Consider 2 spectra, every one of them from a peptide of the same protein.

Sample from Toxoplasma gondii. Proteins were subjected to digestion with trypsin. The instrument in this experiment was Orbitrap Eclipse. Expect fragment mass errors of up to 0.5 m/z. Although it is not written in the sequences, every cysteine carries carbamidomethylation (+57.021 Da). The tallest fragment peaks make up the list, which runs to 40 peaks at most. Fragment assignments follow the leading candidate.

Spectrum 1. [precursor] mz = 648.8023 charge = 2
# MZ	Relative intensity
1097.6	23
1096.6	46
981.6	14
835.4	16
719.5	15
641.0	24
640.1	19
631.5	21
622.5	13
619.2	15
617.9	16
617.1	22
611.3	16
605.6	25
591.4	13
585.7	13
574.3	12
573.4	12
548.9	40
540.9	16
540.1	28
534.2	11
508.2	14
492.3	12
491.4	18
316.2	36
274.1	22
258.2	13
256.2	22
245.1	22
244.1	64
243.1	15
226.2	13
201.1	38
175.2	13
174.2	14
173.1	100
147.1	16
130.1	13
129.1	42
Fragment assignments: y1-H2O = 129.1; y1 = 147.1; a2 = 173.1; b2 = 201.1; y2-H2O = 258.2; b3 = 316.2; y8++ = 491.4; y9++ = 548.9; y5-NH3 = 574.3; y5 = 591.4; y10++ = 605.6; precursor-H2O++ = 640.1; y6 = 719.5; b7 = 835.4; y8 = 981.6; y9 = 1096.6; y9 13C = 1097.6
Peptide matches:
#1 SLDFDKEGEEK (0.99)

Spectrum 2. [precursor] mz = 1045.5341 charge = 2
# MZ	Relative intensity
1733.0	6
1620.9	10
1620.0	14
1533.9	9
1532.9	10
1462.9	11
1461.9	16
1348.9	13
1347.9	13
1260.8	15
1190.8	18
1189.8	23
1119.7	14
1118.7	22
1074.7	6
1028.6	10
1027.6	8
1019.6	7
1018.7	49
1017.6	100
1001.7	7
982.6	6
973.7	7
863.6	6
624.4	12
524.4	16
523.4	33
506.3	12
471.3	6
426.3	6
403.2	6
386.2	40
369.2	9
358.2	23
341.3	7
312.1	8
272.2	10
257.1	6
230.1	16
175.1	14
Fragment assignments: y1 = 175.1; b2 = 230.1; y2 = 272.2; y3-NH3 = 312.1; b3-NH3 = 341.3; b3 = 358.2; y4 = 426.3; b4 = 471.3; y5-NH3 = 506.3; y5 = 523.4; y6 = 624.4; y9 = 863.6; y11 = 1017.6; y11 13C = 1018.7; y12 = 1118.7; y12 13C = 1119.7; y13 = 1189.8; y13 13C = 1190.8; y14 = 1260.8; y15 = 1347.9; y15 13C = 1348.9; y16 = 1461.9; y16 13C = 1462.9; y17 = 1532.9; y17 13C = 1533.9; y18 = 1620.0; y18 13C = 1620.9; y19 = 1733.0
Peptide matches:
#1 TQQLSANSAATPGPAATPPGPR (0.99)

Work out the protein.
MIF4G domain-containing protein (TGME49_254940, S8GIF7).